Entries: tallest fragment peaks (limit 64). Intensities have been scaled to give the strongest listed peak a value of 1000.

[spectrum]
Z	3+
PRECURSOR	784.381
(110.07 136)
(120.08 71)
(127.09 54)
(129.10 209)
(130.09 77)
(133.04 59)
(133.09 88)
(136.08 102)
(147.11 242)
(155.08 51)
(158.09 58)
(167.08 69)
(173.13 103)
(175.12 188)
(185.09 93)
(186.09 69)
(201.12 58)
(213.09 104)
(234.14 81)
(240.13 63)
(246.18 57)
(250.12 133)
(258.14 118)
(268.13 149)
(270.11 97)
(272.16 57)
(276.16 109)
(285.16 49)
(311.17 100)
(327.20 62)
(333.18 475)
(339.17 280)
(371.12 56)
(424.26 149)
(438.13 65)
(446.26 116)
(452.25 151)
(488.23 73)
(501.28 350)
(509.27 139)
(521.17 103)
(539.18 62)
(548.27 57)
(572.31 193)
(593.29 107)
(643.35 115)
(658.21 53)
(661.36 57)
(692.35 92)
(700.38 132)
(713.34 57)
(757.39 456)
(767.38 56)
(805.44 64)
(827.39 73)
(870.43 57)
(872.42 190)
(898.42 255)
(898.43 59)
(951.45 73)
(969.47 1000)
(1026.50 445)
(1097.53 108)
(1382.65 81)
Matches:
1. PVHTMFGGAAPSTAGPDGGAAPAASR: firm
Elemental formula: C100H155N31O33S
Explained intensity: 55%
Cleavages seen: 14 of 25
Neutral mass: 2350.121 Da
Residues the ladder does not order: P1-F6, P11-T13, P22-S25
Identified fragments:
969.47 → b10+
757.39 → y9+
1026.50 → y12+
501.28 → y5+
898.42 → b9+
572.31 → y6+
872.42 → y10+
175.12 → y1+
110.07 → imm(H)
700.38 → y8+
643.35 → y7+
1097.53 → y13+
213.09 → int(PD)
311.17 → int(AAPA)
270.11 → int(GPD)
185.09 → int(PS)
1382.65 → b15+
827.39 → b8+
951.45 → b10-H2O+
120.08 → imm(F)
186.09 → int(GGA)
167.08 → int(PS-H2O)
240.13 → int(AAP)
158.09 → y1-NH3+
870.43 → a9+
548.27 → b5-H2O+
713.34 → b6+
127.09 → int(GP-CO)
155.08 → int(GP)

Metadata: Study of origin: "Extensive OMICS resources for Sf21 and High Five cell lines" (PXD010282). Species in the dataset: Spodoptera frugiperda and Trichoplusia ni. Conditions of this sample: strain: Sf21; material: cells; extract: tryptic peptides, high pH reversed-phase prefractionated; method: MaxQuant Andromeda peak list, HCD FTMS. Proteins were subjected to digestion with trypsin. The software merged each recognised isotope cluster into one peak at charge 1.